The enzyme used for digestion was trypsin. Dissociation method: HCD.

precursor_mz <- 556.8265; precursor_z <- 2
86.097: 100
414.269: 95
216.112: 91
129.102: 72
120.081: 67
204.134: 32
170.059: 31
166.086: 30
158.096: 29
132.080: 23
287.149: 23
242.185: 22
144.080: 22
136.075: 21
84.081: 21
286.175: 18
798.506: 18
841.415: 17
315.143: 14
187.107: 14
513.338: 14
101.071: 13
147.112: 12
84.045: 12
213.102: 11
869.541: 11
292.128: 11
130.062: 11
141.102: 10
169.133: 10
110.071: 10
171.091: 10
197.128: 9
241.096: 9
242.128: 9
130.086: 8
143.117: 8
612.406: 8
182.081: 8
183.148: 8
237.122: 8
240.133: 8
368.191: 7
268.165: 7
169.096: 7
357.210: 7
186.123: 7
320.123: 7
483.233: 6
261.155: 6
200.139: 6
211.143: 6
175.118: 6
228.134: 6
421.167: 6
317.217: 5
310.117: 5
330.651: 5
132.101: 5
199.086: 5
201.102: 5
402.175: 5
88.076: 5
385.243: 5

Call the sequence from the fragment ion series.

With a charge of 2+, the precursor at m/z 556.8265 amounts to 1111.638 Da as a neutral molecule.

y ladder, read from the C-terminal end, beginning with water plus a proton (19.018):
y1 147.112: +128.094 = K
y2 204.134: +57.022 = G
y3 317.217: +113.083 = L/I
y4 414.269: +97.052 = P
y5 513.338: +99.069 = V
y6 612.406: +99.068 = V
y8 798.506: +186.100 = a gap (could be S + V, in either order)
y9 869.541: +71.035 = A
Taking the last y ion from MH+ leaves 243.10 = W with the terminal +57.02

With a proton (1.007) as the starting point, the b ladder from the N-terminus reads:
b2 315.143: +314.136 = a gap (could be Q + W, in either order)
b3 402.175: +87.032 = S

Across the two ladders, b 402.175 to the complement of y 612.406: 99.07 = V

The matched sequence, (cam)-WASVVVPLGK, has a theoretical mass of 1111.639 Da. Note that the steps do not separate L from I.

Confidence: good, 90%
Fragment assignments: [(84.08, "immonium K-NH3"), (86.10, "immonium L/I"), (129.10, "y1-H2O"), (130.09, "y1-NH3"), (147.11, "y1"), (169.13, "internal-VP-CO"), (183.15, "internal-PL-CO"), (186.12, "y2-H2O"), (187.11, "y2-NH3"), (197.13, "internal-VP"), (204.13, "y2"), (211.14, "internal-PL"), (216.11, "a1"), (268.17, "internal-PLG"), (286.18, "internal-SVV"), (287.15, "a2"), (315.14, "b2"), (317.22, "y3"), (357.21, "internal-ASVV"), (385.24, "internal-SVVV"), (402.18, "b3"), (414.27, "y4"), (483.23, "b4-H2O"), (513.34, "y5"), (612.41, "y6"), (798.51, "y8"), (869.54, "y9")]